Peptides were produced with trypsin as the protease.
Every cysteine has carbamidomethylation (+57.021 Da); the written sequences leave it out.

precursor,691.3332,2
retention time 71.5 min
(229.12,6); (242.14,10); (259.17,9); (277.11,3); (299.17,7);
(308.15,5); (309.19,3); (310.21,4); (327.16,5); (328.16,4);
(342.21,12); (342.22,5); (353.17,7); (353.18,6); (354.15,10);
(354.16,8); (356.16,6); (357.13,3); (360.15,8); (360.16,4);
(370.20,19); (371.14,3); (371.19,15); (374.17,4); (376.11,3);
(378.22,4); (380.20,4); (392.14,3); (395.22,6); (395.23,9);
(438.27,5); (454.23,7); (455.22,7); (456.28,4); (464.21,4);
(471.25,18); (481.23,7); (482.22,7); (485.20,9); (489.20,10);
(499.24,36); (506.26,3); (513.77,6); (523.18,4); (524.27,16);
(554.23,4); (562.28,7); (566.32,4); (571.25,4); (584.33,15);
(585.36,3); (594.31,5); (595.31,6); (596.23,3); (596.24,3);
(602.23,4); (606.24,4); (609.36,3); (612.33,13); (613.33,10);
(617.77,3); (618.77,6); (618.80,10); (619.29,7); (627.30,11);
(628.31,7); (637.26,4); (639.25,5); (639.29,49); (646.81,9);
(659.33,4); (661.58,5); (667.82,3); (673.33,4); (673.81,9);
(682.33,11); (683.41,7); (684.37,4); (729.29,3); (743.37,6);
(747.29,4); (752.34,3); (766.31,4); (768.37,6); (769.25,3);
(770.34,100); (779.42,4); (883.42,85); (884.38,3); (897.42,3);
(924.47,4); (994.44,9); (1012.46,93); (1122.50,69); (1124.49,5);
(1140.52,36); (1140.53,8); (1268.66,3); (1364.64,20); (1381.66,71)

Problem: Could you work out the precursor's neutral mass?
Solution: Neutral mass: 1380.652 Da; formula: (m/z − 1.00728) × 2.

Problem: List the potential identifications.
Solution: {"AGLQEIMDEFTK": "99%"}

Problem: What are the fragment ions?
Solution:
242.14	b3+
342.21	a4+
353.18	b4-NH3+
360.16	internal IMD
370.20	b4+
371.19	internal LQE
392.14	internal DEF
395.23	y3+
471.25	a5+
481.23	b5-H2O+
482.22	b5-NH3+
489.20	internal EIMD
499.24	b5+
506.26	y4-H2O+
523.18	internal MDEF
524.27	y4+
594.31	b6-H2O+
595.31	b6-NH3+
612.33	b6+
618.80	y10-NH3++
627.30	y10++
639.29	y5+
646.81	y11-H2O++
682.33	precursor-H2O++
743.37	b7+
752.34	y6-H2O+
770.34	y6+
883.42	y7+
994.44	y8-H2O+
1012.46	y8+
1122.50	y9-H2O+
1140.53	y9+
1381.66	precursor+

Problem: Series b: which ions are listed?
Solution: b3, b4, b5, b6 and b7.

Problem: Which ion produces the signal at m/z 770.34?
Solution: For m/z 770.34, the assignment is y6+: the last 6 residues (MDEFTK), charge 1+.

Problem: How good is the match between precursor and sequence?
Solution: Calculated m/z 691.3370 implies an error of -5.5 ppm.